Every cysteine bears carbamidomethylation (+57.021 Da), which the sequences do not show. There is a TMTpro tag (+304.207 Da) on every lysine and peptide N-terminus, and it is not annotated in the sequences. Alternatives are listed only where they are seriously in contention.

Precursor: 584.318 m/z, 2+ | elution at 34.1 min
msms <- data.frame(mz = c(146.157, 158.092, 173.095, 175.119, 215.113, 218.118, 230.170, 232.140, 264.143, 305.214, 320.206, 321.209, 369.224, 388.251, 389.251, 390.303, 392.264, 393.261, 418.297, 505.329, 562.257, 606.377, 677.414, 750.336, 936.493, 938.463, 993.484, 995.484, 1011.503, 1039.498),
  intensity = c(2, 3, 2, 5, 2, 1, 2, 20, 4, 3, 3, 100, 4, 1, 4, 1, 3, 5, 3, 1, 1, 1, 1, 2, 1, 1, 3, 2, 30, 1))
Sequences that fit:
- ISTASGDGR [99%]
PTMs: only the fixed ones
Molecular formula: C41[13C]7H83N13[15N]2O18
Matched intensity: 21%
Bond coverage: 6 of 8
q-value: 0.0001
Fragment assignments:
158.092	y1-NH3
175.119	y1
215.113	y2-NH3
232.140	y2
305.214	whole tag
390.303	a1
418.297	b1
505.329	b2
562.257	y6
606.377	b3
677.414	b4
750.336	y8
936.493	b7

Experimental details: This sample is of Mus musculus origin. Sample conditions: material: chondrocytes; extract: total protein (unenriched); fraction: 11. The proteins had been digested by trypsin. The measurements were made on Orbitrap Fusion Lumos.